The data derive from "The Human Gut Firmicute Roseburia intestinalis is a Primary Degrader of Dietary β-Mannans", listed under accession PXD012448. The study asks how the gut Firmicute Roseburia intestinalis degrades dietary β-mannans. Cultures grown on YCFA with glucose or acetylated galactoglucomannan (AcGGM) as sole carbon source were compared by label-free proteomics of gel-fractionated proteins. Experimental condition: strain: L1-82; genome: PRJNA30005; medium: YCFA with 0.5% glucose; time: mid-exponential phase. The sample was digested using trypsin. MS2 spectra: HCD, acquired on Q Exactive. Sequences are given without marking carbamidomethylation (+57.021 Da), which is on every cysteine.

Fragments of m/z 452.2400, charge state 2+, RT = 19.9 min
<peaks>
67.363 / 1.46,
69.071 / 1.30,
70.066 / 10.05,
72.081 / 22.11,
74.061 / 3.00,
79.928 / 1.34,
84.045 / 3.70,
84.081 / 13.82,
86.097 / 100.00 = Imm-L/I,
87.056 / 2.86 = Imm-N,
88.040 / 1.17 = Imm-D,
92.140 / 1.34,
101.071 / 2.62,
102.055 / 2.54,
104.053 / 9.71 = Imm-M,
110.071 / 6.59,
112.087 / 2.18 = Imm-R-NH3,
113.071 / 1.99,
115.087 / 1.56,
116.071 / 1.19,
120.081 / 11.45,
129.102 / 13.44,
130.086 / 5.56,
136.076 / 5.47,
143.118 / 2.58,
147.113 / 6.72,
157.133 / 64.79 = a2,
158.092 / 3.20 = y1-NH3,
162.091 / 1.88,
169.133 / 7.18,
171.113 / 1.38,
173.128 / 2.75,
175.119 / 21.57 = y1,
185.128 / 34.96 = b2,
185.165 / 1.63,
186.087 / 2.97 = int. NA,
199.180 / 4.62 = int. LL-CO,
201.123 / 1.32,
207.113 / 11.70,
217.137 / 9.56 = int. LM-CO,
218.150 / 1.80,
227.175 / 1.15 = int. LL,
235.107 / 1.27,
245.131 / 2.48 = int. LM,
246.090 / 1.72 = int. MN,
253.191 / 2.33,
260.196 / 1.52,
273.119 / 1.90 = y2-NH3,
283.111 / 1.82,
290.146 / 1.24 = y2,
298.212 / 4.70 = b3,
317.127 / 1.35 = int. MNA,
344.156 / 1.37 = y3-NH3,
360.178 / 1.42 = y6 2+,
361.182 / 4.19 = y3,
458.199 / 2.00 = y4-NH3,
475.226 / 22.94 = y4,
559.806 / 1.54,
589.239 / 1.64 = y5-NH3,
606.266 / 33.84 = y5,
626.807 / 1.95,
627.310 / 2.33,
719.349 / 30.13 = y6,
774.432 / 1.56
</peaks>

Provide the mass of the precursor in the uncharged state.
Mass (neutral) 902.465 Da, computed as (m/z − 1.00728) × 2.

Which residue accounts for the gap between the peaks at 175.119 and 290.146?
Subtraction gives 115.027, which matches the residue mass of aspartate (D) (115.027).

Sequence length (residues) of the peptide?
It has 8 residues.

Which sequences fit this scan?
1) ALLMNADR (high, 99%)

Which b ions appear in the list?
b2 and b3.

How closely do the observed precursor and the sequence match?
Theoretical m/z 452.2395; mass error +1.2 ppm.

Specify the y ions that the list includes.
y1, y2, y3, y4, y5 and y6.